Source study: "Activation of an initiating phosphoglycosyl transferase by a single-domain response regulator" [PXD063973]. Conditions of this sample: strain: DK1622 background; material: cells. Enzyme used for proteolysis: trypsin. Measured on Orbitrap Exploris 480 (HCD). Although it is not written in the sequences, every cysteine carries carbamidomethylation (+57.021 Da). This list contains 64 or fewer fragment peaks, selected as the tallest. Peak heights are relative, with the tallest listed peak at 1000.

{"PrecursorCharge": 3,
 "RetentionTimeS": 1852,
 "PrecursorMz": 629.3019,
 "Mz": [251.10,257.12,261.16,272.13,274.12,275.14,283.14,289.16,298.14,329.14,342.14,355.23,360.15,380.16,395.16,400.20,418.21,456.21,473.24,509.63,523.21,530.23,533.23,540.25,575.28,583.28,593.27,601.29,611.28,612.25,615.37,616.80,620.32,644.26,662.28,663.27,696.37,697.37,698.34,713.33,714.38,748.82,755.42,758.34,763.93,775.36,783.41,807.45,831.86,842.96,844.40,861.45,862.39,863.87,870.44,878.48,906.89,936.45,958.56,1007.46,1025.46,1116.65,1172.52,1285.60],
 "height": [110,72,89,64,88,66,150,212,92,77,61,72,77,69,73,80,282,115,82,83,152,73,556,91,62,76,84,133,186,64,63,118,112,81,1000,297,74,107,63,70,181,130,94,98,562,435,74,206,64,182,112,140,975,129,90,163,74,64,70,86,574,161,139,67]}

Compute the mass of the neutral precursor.
(m/z − 1.00728) × 3 = 1884.884 Da.

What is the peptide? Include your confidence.
GSSQIQLFYSLEDENR, 99%

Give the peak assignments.
251.10 = internal-YS, 261.16 = internal-LF, 272.13 = y2-NH3, 289.16 = y2, 342.14 = b4-H2O, 355.23 = internal-IQL, 360.15 = b4, 400.20 = y3-H2O, 418.21 = y3, 456.21 = b5-NH3, 473.24 = b5, 533.23 = y4, 583.28 = b6-H2O, 601.29 = b6, 644.26 = y5-H2O, 662.28 = y5, 696.37 = b7-H2O, 698.34 = y11-H2O²⁺, 714.38 = b7, 758.34 = y6-NH3, 775.36 = y6, 861.45 = b8, 862.39 = y7, 1007.46 = y8-H2O, 1025.46 = y8, 1172.52 = y9, 1285.60 = y10